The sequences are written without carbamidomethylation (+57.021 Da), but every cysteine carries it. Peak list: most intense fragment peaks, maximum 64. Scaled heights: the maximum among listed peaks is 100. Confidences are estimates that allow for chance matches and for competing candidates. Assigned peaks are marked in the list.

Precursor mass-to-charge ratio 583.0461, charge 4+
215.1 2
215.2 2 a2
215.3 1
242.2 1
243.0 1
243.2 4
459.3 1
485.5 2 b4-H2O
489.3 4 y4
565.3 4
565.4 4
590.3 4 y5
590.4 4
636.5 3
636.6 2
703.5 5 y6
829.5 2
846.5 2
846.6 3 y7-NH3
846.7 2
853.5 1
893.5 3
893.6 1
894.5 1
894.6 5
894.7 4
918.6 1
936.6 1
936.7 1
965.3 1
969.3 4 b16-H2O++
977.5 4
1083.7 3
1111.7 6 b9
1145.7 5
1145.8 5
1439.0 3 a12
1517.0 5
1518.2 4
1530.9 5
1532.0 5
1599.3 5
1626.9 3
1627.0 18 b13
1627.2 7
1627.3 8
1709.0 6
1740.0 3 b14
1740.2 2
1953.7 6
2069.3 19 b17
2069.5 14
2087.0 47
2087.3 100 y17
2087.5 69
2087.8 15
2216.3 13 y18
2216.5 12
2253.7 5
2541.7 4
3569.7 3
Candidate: LEFINHDNKELLCLTNNNK
Probability: 90%
Intensity explained: 39% | Cleavages seen: 7 of 18 | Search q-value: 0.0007 | Protein: Phenylalanine--tRNA ligase beta subunit (pheT, Q6MT18) | Observed mass: 2328.155 Da

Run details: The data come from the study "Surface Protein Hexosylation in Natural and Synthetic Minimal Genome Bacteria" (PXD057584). Species in the dataset: Mycoplasmoides genitalium G37 and Mycoplasma mycoides subsp. capri str. GM12. The sample: strain: JCVI-Syn3A; material: membrane-enriched cell fraction; genotype: synthetic minimal genome; medium: SP4 medium with 3 mg/mL maltose; time: stationary phase; extract: trypsin/Lys-C digest, C18 cleanup. Digest: trypsin. Instrument of acquisition: LTQ Orbitrap Velos Pro. Expect fragment mass errors of up to 0.5 m/z.